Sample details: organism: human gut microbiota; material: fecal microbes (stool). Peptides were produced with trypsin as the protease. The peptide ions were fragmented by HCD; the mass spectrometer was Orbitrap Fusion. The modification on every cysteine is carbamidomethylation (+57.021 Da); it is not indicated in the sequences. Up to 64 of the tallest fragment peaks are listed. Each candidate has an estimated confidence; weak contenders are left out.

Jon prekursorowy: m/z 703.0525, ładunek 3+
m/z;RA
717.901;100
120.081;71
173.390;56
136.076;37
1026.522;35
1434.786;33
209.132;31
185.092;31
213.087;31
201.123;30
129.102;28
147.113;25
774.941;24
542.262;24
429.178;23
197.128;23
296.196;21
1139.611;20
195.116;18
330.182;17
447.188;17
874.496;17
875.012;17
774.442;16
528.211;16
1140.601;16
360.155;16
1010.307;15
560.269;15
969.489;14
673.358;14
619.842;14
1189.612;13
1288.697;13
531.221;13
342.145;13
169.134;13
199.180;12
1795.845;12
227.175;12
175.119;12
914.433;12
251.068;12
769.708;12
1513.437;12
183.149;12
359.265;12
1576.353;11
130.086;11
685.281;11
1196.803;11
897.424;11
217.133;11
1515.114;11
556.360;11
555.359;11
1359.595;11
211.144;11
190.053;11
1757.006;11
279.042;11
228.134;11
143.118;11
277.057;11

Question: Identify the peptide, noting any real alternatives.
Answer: {"DPFSLIPVVLGHEGTGEIVK": "99%"}

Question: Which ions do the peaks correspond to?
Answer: 120.081: imm F, 129.102: y1-H2O, 130.086: y1-NH3, 147.113: y1, 169.134: internal PV-CO, 183.149: internal IP-CO, 185.092: a2, 197.128: internal PV, 199.180: internal LI-CO, 201.123: internal SL, 211.144: internal IP, 213.087: b2, 227.175: internal LI, 296.196: internal PVV, 342.145: b3-H2O, 359.265: y3, 360.155: b3, 429.178: b4-H2O, 447.188: b4, 542.262: b5-H2O, 560.269: b5, 619.842: y12^2+, 673.358: b6, 717.901: y14^2+, 774.442: y15^2+, 774.941: y15^2+ isotope, 874.496: y17^2+, 1026.522: y10, 1139.611: y11, 1434.786: y14

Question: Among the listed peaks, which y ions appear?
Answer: y1, y3, y10, y11, y12, y14, y15 and y17.

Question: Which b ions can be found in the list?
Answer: b2, b3, b4, b5 and b6.

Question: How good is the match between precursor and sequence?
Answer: The calculated value is m/z 703.0526, and the resulting error is -0.2 ppm.